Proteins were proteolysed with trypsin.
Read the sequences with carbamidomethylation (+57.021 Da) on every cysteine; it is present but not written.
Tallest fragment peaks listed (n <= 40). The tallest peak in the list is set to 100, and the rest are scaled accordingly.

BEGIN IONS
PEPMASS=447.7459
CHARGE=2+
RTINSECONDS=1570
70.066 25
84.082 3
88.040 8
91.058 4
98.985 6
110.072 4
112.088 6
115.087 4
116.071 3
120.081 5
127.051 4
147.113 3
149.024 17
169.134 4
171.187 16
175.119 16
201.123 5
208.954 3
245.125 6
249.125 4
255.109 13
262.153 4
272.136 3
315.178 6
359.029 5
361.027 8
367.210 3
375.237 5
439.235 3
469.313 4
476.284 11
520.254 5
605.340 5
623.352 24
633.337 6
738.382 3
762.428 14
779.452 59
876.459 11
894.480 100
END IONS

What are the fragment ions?
a1 = 88.040, Imm-R-NH3 = 112.088, Imm-F = 120.081, y1 = 175.119, internal IS = 201.123, y2-NH3 = 245.125, internal FT = 249.125, b2-NH3 = 255.109, y2 = 262.153, b2 = 272.136, y3 = 375.237, p-NH3++ = 439.235, y4 = 476.284, b4 = 520.254, y5-H2O = 605.340, y5 = 623.352, b5 = 633.337, y6-NH3 = 762.428, y6 = 779.452, p = 894.480

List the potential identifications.
DRFTISR 0.99

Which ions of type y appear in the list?
y1, y2, y3, y4, y5 and y6.